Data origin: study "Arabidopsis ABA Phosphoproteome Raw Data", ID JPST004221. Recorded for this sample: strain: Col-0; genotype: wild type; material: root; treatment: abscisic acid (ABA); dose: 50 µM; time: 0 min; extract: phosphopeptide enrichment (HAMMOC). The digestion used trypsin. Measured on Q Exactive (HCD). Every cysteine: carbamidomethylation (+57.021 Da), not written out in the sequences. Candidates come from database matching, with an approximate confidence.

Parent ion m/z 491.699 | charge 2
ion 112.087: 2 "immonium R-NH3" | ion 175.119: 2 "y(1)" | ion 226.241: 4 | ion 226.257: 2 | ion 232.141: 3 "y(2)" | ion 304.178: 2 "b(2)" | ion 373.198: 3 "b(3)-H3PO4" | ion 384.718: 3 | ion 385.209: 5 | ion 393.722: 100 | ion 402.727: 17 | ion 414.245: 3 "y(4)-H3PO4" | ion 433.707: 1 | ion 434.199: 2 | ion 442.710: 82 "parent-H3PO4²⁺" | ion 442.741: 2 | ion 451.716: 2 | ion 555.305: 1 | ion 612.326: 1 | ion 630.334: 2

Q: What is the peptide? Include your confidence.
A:
1) RFS[+79.9663]LS[+79.9663]GR	99%

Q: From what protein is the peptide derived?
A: Chloride channel protein CLC-f (CLC-F, Q8RXR2), residues 59 to 65; the same sequence is also encoded elsewhere (other genes: 1).